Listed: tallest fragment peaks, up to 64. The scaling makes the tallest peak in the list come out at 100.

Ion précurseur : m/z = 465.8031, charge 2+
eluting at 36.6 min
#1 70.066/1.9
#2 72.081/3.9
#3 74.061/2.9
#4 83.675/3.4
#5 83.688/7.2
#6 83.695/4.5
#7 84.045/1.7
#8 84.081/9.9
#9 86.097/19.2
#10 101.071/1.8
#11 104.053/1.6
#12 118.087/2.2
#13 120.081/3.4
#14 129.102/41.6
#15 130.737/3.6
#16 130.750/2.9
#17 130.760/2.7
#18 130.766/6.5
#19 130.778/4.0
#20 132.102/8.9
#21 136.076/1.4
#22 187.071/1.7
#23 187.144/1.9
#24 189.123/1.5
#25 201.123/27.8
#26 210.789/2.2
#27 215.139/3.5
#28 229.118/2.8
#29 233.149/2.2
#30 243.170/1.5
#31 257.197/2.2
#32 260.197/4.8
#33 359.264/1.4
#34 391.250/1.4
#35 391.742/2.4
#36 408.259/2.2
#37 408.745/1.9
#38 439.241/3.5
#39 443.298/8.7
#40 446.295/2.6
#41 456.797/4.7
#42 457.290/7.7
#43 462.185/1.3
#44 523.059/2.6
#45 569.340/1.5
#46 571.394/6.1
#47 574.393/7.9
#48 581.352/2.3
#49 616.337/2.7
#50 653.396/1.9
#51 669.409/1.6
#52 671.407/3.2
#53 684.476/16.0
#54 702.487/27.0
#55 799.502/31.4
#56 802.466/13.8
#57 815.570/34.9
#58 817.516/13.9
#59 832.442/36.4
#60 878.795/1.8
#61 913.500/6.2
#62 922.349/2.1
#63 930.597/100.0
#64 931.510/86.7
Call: DIKKSVKL (firm)
Mods: none
Precursor mass error: +0.7 ppm
Share of listed intensity explained: 53%
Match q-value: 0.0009
Taxon: Homo sapiens
Neutral mass: 929.592 Da
Identified fragments: {"132.10": "y1", "260.20": "y2", "359.26": "y3", "446.30": "y4", "574.39": "y5", "702.49": "y6", "815.57": "y7", "229.12": "b2", "671.41": "b6", "799.50": "b7", "243.17": "y2-NH3", "215.14": "y4-NH3²⁺", "684.48": "y6-H2O", "653.40": "b6-H2O", "391.25": "b7-H2O²⁺", "391.74": "b7-NH3²⁺", "201.12": "a2", "456.80": "precursor-H2O²⁺", "457.29": "precursor-NH3²⁺", "930.60": "precursor", "443.30": "internal-KKSV", "72.08": "imm(V)", "84.08": "imm(K-NH3)", "86.10": "imm(L/I)"}

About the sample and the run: The sample derives from Homo sapiens. Sample conditions: material: lung tumor tissue; clinical group: non-small cell lung carcinoma; extract: MHC class I immunoprecipitation (W6/32), eluted peptides. Proteolytic digestion was not part of the sample preparation. Acquired on orbitrap.